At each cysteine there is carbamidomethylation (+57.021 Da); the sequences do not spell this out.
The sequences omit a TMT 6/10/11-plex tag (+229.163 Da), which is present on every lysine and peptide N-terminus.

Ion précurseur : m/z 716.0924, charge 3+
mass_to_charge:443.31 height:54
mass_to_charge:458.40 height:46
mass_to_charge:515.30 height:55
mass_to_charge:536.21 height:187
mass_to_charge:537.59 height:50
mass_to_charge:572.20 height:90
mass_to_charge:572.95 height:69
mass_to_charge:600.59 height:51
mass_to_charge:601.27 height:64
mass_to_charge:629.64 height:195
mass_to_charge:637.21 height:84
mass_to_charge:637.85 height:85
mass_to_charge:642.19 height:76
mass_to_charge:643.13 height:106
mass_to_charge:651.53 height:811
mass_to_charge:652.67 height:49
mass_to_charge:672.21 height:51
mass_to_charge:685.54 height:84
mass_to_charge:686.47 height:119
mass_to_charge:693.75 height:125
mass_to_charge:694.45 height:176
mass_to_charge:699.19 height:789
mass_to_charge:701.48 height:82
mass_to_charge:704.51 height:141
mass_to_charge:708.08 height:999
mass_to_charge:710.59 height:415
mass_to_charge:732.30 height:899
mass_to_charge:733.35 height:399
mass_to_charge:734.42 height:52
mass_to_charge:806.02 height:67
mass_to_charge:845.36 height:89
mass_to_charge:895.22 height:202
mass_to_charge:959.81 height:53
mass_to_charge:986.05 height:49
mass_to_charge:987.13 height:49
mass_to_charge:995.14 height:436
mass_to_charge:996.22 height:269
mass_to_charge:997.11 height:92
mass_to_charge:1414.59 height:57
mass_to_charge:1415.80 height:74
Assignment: QSLKNNGTIPVCK, 99%
Mass error: +0.2 ppm
Explained intensity: 62%
Organism: Saccharomyces cerevisiae
Measured neutral mass: 2145.255 Da
Peak identities: 458.40 [b4²⁺]; 515.30 [b5²⁺]; 536.21 [y2]; 572.20 [b6²⁺]; 601.27 [b7²⁺]; 642.19 [b8-H2O²⁺]; 651.53 [b8²⁺]; 699.19 [b9-H2O²⁺ or b9-NH3²⁺]; 708.08 [b9²⁺]; 732.30 [y4]; 733.35 [y4 13C]; 806.02 [b11²⁺]; 845.36 [y5]; 895.22 [y12²⁺]; 1414.59 [b9]

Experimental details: The sample was prepared from Saccharomyces cerevisiae. Experimental condition: run type: fraction series; method: TMT 2-plex, multinotch SPS-MS3, Orbitrap Fusion; fraction: fraction 5. Fragment m/z values are accurate only to about 0.5.